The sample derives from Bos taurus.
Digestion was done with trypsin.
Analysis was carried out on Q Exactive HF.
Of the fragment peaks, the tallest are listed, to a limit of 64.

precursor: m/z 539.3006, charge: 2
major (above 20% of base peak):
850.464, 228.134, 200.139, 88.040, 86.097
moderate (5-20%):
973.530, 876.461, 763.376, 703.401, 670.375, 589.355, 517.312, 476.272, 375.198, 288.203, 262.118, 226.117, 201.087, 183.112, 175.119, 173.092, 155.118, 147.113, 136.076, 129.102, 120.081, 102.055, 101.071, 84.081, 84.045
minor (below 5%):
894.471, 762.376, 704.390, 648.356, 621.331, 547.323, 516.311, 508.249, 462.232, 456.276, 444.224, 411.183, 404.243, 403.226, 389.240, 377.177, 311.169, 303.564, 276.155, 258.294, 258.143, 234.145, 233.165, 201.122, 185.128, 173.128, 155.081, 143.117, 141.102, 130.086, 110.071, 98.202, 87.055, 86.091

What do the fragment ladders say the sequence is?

Taking the precursor at m/z 539.3006 with its charge of 2+, we get a neutral mass of 1076.587 Da.

y series, C-terminal end first, starting from the mass of water plus a proton (19.018):
y1 147.113: +128.095 = K
y2 276.155: +129.042 = E
y3 389.240: +113.085 = L/I
y4 476.272: +87.032 = S
y5 589.355: +113.083 = L/I
y6 703.401: +114.046 = N
y7 850.464: +147.063 = F
Going from the last y ion to the whole peptide (MH+): 227.13 = possibly A + R, or L/I + N, or Q + V

Stepping through the b ions from the N-terminus, beginning from a proton (1.007):
b2 228.134: +227.127 = possibly A + R, or L/I + N, or Q + V
b3 375.198: +147.064 = F

Combined: {227.127}FNLSLEK. These steps give only the mass of each gap. L is written for L/I.

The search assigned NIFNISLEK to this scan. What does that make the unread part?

NI accounts for the 227.127 gap (calc. 227.127).
Peptide mass: 1076.587 Da (calculated).

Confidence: confident
Peak annotations:
- 84.05: imm(E-H2O)
- 84.08: imm(K-NH3)
- 86.10: imm(L/I)
- 87.06: a1
- 102.06: imm(E)
- 120.08: imm(F)
- 129.10: y1-H2O
- 130.09: y1-NH3
- 147.11: y1
- 173.13: int. IS-CO
- 183.11: int. IS-H2O
- 200.14: a2
- 201.12: int. IS
- 228.13: b2
- 258.14: y2-H2O
- 262.12: int. FN
- 276.16: y2
- 375.20: b3
- 389.24: y3
- 462.23: int. FNIS
- 476.27: y4
- 589.36: y5
- 703.40: y6
- 850.46: y7